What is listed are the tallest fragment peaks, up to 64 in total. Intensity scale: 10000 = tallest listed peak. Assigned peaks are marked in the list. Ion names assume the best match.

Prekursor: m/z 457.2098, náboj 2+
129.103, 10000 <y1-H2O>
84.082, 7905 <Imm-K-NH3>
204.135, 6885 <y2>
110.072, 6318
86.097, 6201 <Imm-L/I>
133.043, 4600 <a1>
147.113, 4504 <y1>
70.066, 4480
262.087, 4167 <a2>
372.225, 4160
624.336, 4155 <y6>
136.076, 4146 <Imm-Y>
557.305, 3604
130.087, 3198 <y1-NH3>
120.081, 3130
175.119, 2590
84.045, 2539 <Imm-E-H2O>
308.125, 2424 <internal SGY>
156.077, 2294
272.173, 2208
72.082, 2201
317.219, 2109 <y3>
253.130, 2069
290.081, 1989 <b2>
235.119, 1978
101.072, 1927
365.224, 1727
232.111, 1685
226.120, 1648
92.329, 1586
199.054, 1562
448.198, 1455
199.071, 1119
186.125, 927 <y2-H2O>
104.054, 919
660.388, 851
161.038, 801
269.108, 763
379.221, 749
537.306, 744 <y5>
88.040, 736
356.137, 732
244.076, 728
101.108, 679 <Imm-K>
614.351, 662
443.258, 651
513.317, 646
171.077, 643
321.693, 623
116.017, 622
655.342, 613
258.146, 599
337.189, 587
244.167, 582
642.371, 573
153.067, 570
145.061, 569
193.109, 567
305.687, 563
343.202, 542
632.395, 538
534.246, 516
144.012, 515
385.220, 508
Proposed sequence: C(cam)ESGYIGK (confident)
Chemical formula: C38H60N10O14S
Calculated mass: 912.4011 Da
Explained intensity: 51%
Cleavages seen: 5 of 7
Protein match: Integrin beta-2 (Itgb2, P11835)
Protein's organism: Mus musculus

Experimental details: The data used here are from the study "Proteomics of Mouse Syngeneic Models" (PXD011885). This sample is of Mus musculus origin. Recorded for this sample: strain: EL4; tumor type: T cell lymphoma; extract: membrane-enriched fraction. Cleaved with trypsin. Data were collected with HCD fragmentation on Q Exactive.